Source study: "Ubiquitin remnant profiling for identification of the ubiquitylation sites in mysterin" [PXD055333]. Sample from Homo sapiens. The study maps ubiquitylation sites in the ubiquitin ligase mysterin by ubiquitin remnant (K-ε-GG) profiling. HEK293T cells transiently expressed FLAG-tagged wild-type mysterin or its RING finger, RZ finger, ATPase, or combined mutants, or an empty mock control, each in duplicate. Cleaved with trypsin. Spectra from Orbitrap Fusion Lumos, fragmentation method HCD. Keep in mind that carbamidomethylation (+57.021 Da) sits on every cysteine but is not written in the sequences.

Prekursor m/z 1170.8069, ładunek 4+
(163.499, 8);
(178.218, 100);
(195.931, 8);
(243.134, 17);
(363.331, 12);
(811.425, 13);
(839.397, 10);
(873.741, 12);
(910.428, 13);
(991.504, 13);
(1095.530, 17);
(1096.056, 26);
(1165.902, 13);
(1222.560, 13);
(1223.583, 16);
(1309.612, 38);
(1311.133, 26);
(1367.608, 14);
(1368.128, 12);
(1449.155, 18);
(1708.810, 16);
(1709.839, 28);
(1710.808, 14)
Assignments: 1222.560 = y10; 1708.810 = y13 +PFK[+114.0429]; 1095.530 = y18++; 1309.612 = y22++; 243.134 = b2 +IE; 991.504 = b9; 811.425 = b14++
Matches: {"IEVEQALAHPYLEQYYDPSDEPIAEAPFK[+114.0429]FDMELDDLPK": 0.60}
Precursor neutral mass: 4679.198 Da